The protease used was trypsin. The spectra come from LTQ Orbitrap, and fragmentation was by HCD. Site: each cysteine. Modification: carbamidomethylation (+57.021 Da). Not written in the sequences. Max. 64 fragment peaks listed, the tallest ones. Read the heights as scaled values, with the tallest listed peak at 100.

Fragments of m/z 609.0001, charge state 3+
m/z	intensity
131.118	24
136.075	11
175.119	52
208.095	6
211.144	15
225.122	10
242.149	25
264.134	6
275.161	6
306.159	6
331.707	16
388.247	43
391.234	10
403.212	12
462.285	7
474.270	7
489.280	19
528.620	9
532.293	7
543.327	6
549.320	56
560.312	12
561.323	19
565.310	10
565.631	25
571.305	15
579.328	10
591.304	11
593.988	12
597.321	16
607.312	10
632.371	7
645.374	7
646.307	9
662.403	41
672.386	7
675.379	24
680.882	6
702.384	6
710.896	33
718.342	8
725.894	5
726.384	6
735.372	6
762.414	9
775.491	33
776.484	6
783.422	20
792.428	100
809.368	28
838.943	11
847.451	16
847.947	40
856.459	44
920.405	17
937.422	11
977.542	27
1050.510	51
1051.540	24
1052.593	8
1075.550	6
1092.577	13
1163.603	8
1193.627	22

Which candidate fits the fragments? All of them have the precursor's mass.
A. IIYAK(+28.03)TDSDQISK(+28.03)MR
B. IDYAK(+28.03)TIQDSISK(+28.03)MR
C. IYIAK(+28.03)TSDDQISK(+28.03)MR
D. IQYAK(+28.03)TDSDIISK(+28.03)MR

Which one? D, IQYAK(+28.03)TDSDIISK(+28.03)MR. Matched b and y fragment ions: 9 for A, 9 for B, 9 for C and 22 for D.

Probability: 90%
Fragment annotation:
  136.075 imm. Y
  175.119 y1+
  225.122 b2-NH3+
  242.149 b2+
  275.161 y4++
  306.159 y2+
  331.707 y5++
  388.247 y6++
  391.234 YAK(+28.03) internal
  462.285 y3+
  474.270 y12+++
  489.280 y8++
  528.620 y13+++
  532.293 y4-NH3+
  549.320 y4+
  571.305 y14+++
  597.321 y10++
  632.371 b5+
  645.374 y5-NH3+
  662.403 y5+
  675.379 y11++
  702.384 y12-NH3++
  710.896 y12++
  775.491 y6+
  783.422 y13-H2O++
  792.428 y13++
  847.451 y14-H2O++
  847.947 y14-NH3++
  856.459 y14++
  977.542 y8+
  1050.510 b9+
  1075.550 y9-NH3+
  1092.577 y9+
  1163.603 b10+
  1193.627 y10+